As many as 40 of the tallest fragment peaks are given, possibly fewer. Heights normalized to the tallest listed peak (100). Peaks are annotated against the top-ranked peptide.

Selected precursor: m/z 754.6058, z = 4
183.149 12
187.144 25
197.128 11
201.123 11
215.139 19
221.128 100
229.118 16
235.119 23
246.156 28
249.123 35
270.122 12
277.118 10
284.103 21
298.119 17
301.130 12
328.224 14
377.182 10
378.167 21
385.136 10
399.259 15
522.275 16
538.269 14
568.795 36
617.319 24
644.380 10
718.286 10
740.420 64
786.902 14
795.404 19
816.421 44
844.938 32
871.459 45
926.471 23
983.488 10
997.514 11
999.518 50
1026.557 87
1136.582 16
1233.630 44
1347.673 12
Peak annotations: 201.123 [internal-VE-CO] | 221.128 [a2] | 229.118 [internal-VE] | 235.119 [internal-PH] | 249.123 [b2] | 277.118 [internal-FE] | 301.130 [internal-WN] | 377.182 [internal-NYV] | 378.167 [b3] | 568.795 [y9++] | 617.319 [y10++] | 718.286 [b6-NH3] | 740.420 [y6] | 795.404 [y13++] | 844.938 [y14++] | 871.459 [y7] | 926.471 [y15++] | 983.488 [y16++] | 999.518 [y8] | 1136.582 [y9] | 1233.630 [y10] | 1347.673 [y11]
Suggested sequence: TFEWNGEWNYVELNPHQMPAHIFR
Match confidence: 99%
Alternative assignments: none
Molecular formula: C140H191N37O37S | Monoisotopic mass: 3014.3922 Da | Precursor error: +0.6 ppm | Intensity explained: 62% | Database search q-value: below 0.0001 | Protein match: Alpha-1,4-glucan:maltose-1-phosphate maltosyltransferase (glgE, Q8KAR6) | Position in protein: 642-665 | Residues the ladder does not order: T1-F2, W4-W8, E12-L13, P19-R24
Probable co-eluting peptide: TILALGPDDTIQPIGDLAVDAR, 3+, precursor 755.41. Ions: 215.139 [b2] | 246.156 [y2] | 328.224 [b3] | 399.259 [b4] | 816.421 [y8] | 997.514 [b10] | 1026.557 [y10]

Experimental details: The analysed material came from Chlorobaculum tepidum TLS. Experimental condition: material: whole cell lysate; time: 40 hours post incubation. The proteins underwent trypsin digestion. The spectra were recorded with HCD fragmentation.